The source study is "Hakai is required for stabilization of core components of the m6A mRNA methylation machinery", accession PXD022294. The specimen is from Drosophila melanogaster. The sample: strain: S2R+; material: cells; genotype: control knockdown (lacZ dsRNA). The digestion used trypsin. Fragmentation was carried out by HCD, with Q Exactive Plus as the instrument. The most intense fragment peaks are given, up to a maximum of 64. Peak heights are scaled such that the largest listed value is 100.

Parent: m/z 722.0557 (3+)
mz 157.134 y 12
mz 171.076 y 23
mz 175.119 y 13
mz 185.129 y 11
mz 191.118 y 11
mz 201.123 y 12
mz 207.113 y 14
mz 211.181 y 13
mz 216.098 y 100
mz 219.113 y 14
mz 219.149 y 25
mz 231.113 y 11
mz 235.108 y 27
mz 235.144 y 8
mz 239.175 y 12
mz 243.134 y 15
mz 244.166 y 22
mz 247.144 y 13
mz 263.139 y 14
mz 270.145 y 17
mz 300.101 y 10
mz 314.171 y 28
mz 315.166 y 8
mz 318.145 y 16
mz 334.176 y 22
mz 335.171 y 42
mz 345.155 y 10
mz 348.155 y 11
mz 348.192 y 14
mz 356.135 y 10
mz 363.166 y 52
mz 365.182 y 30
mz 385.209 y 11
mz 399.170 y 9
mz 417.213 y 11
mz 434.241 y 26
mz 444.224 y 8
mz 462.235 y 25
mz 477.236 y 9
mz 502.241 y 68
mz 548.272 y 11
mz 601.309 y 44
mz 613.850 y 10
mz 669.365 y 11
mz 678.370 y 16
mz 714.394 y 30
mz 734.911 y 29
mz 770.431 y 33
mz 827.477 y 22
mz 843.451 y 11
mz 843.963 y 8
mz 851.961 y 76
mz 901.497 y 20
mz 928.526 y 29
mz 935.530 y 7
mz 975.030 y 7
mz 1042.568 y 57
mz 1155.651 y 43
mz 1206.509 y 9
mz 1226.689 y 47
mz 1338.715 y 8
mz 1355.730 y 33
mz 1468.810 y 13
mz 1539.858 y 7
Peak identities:
- internal AL-CO, 157.134
- internal AL, 185.129
- internal AF-CO, 191.118
- internal YA-CO, 207.113
- b3, 216.098
- internal AF, 219.113
- internal FV-CO, 219.149
- internal YA, 235.108
- internal VY-CO, 235.144
- internal LE, 243.134
- internal FV, 247.144
- internal VY, 263.139
- internal ALE, 314.171
- internal VYA, 334.176
- a4, 335.171
- b4-H2O, 345.155
- y2-NH3, 348.155
- internal YAL, 348.192
- internal HW[+31.9898], 356.135
- b4, 363.166
- y2, 365.182
- internal ALEA, 385.209
- a5, 434.241
- b5-H2O, 444.224
- b5, 462.235
- internal YALE, 477.236
- y3, 502.241
- y4, 601.309
- y10^2+, 613.850
- y11-H2O^2+, 669.365
- y11^2+, 678.370
- y5, 714.394
- y12^2+, 734.911
- y13^2+, 770.431
- y6, 827.477
- y14-NH3^2+, 843.451
- y14^2+, 851.961
- y15^2+, 901.497
- y7, 928.526
- y16^2+, 975.030
- y8, 1042.568
- y9, 1155.651
- y10, 1226.689
- y11-NH3, 1338.715
- y11, 1355.730
- y12, 1468.810
- y13, 1539.858
ID: SGAFVYALEALNTLLVHW[+31.9898]K (confidence 90%)
Molecular formula: C102H154N24O28 | Calculated monoisotopic mass: 2163.1364 Da | Intensity explained: 85% | Backbone bonds with an ion: 15 of 18 | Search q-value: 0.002 | Organism: Drosophila melanogaster | Residues the ladder does not order: S1-A3, W18-K19